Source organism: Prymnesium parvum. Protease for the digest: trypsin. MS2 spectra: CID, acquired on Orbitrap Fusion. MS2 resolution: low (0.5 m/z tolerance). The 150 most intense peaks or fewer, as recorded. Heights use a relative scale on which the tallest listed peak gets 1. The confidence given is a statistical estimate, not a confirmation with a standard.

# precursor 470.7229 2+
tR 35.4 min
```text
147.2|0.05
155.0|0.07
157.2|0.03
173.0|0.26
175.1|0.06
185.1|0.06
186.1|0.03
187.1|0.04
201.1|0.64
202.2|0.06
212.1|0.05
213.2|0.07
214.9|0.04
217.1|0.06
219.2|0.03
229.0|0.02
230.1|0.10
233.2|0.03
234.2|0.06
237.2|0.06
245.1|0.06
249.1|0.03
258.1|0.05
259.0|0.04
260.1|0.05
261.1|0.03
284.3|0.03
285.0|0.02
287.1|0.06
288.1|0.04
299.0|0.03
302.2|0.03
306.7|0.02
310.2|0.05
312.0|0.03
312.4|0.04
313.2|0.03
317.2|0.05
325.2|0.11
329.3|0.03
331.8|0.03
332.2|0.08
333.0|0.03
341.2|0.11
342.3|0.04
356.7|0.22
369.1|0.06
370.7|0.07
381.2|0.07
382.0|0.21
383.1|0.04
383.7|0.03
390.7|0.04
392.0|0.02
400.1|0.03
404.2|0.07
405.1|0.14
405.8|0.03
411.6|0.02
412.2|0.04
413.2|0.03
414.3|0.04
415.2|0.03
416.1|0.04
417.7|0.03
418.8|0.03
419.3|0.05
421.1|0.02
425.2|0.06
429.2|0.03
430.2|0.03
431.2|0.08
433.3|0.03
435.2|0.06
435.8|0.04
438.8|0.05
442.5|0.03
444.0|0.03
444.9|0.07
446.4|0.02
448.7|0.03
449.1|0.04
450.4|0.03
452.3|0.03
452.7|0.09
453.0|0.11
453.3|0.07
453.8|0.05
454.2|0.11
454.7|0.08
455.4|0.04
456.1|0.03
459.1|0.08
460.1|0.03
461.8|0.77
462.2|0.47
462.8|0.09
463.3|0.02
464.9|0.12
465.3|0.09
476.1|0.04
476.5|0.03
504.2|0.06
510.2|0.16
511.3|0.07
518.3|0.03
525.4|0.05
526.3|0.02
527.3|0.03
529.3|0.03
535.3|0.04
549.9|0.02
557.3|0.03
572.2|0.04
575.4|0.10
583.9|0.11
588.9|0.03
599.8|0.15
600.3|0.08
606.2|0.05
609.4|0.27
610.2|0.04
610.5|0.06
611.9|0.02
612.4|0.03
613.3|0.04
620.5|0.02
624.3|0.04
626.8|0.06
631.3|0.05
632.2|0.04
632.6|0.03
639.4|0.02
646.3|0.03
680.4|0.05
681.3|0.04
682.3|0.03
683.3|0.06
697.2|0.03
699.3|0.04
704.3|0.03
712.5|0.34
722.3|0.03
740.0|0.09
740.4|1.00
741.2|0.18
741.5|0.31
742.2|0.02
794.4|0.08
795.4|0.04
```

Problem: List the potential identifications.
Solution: AEMVEAYK
Confidence in the match: near certain, 99%
Other candidates: none

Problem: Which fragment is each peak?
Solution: 740.4 y6; 461.8 parent-H2O++; 201.1 b2; 609.4 y5; 173.0 a2; 510.2 y4; 332.2 b3; 794.4 b7; 511.3 y4 13C; 631.3 b6; 310.2 y2; 147.2 y1; 610.2 y5 13C; 795.4 b7 13C; 613.3 b6-H2O

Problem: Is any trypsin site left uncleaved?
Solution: The peptide contains none.

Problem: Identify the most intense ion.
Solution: The ion at m/z 740.4 is y6, corresponding to the last 6 residues (MVEAYK), charge 1+.

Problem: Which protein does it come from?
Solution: FKBP3 basic tilted helix bundle domain-containing protein (AB1Y20_006610, A0AB34J193), residues 76 to 83.